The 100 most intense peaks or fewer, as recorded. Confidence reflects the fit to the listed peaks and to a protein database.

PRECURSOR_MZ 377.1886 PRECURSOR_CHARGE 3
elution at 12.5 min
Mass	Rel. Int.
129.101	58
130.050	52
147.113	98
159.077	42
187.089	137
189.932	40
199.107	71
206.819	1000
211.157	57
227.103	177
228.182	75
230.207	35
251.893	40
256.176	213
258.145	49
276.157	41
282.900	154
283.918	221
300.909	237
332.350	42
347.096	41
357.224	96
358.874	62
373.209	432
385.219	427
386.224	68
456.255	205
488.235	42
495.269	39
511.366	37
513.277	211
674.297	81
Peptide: RVEAGEDPEK (confidence 99%)
PTMs: none
Theoretical neutral mass: 1128.5411 Da
Bonds covered: 8 of 9
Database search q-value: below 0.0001
Source protein: DNA-directed RNA polymerase subunit Rpo10 (rpo10, P60292)
Organism: Pyrococcus furiosus
Stretches of unproven order: R1-V2
Fragment assignments:
ion	m/z
y1	147.113
y2	276.157
y3	373.209
y4	488.235
y6	674.297
b2	256.176
b3	385.219
b4	456.255
b5	513.277
y1-H2O	129.101
y2-H2O	258.145
b5-H2O	495.269
a2	228.182
a3	357.224
internal-PE-CO	199.107
internal-PE	227.103
b3 13C	386.224

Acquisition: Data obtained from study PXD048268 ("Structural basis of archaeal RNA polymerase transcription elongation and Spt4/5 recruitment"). Biological source: Pyrococcus furiosus. For digestion, trypsin was used. The data come from Q Exactive HF.